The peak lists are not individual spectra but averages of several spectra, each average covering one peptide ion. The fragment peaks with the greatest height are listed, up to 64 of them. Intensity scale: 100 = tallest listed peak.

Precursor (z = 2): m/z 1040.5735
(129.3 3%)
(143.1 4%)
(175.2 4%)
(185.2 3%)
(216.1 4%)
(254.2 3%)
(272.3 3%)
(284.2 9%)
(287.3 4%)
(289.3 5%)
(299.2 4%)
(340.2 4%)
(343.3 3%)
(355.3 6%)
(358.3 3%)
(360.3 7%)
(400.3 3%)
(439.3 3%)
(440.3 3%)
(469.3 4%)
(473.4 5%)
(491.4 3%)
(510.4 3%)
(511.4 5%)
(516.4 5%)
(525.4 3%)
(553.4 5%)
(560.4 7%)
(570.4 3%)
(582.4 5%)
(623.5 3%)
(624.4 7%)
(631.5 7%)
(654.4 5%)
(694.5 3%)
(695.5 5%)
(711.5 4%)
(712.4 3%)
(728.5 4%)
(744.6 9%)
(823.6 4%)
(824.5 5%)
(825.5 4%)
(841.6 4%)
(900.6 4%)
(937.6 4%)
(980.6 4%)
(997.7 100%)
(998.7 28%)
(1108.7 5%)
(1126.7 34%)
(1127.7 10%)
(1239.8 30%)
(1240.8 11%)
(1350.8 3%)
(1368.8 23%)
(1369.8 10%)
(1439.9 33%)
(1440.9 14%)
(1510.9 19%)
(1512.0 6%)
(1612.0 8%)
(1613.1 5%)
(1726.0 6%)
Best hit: GIIANTAAELEPGVLASIAGGR
Conf.: 99%
Mods: none
Elemental formula: C90H154N26O30
Calculated monoisotopic mass: 2079.1324 Da
Explained intensity: 84%
Residues the ladder does not order: G1-I3, G13-V14
Explained peaks: y1 = 175.2, y3-NH3 = 272.3, b3 = 284.2, y3 = 289.3, y4-NH3 = 343.3, b4 = 355.3, y4 = 360.3, b5 = 469.3, y5 = 473.4, b6-NH3 = 553.4, y6 = 560.4, b6 = 570.4, b7-H2O = 623.5, b7-NH3 = 624.4, y7 = 631.5, b8-H2O = 694.5, b8-NH3 = 695.5, y8 = 744.6, b9-H2O = 823.6, b9-NH3 = 824.5, b9 = 841.6, y10 = 900.6, b10-NH3 = 937.6, y11-NH3 = 980.6, y11 = 997.7, y11 iso1 = 998.7, y12-H2O = 1108.7, y12 = 1126.7, y12 iso1 = 1127.7, y13 = 1239.8, y13 iso1 = 1240.8, y14-H2O = 1350.8, y14 = 1368.8, y14 iso1 = 1369.8, y15 = 1439.9, y15 iso1 = 1440.9, y16 = 1510.9, y16 iso1 = 1512.0, y17 = 1612.0, y17 iso1 = 1613.1, y18 = 1726.0

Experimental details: Sample species: Zea mays. Fragmentation | HCD. MS2 resolution: low (0.5 m/z tolerance).